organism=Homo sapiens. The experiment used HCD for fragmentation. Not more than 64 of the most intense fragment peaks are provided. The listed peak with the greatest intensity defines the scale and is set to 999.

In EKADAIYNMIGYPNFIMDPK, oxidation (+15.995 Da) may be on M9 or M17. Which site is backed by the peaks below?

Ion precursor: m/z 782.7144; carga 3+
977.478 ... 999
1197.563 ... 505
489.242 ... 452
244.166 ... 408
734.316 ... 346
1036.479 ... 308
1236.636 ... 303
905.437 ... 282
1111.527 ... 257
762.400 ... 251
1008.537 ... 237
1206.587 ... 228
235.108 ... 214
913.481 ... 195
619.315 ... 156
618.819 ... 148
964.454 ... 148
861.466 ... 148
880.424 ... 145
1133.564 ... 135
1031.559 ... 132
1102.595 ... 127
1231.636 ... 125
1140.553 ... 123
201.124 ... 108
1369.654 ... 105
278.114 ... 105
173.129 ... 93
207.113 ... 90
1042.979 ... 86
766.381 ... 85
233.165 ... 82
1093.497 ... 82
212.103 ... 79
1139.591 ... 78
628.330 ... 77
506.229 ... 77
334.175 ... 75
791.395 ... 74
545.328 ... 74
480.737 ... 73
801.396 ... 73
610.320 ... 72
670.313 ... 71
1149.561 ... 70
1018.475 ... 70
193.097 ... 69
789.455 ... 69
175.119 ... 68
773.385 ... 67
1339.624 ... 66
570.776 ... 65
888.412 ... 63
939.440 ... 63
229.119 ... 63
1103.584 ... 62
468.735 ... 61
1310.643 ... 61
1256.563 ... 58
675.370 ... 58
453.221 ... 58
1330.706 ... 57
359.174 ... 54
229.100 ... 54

What is seen for y8²⁺ at 489.242, y8 at 977.478 and y10 at 1197.563 fits M17 and does not fit M9. Site = M17; peptide = EKADAIYNMIGYPNFIM(+15.99)DPK.

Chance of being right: 99%
Peak annotations: 212.103 -> internal PN, 244.166 -> y2, 278.114 -> internal YN, 334.175 -> internal IGY, 359.174 -> internal NMI, 453.221 -> b8²⁺, 489.242 -> y8²⁺, 506.229 -> y4, 570.776 -> y9²⁺, 610.320 -> b6-H2O, 619.315 -> y5, 628.330 -> b6, 734.316 -> internal PNFIM(+15.99)D, 766.381 -> y6, 773.385 -> b7-H2O, 791.395 -> b7, 880.424 -> y7, 888.412 -> b8-NH3, 905.437 -> b8, 913.481 -> y8-CH4SO, 977.478 -> y8, 1018.475 -> b9-H2O, 1036.479 -> b9, 1042.979 -> b18-H2O²⁺, 1133.564 -> y10-CH4SO, 1149.561 -> b10, 1197.563 -> y10, 1206.587 -> b11, 1310.643 -> y11, 1369.654 -> b12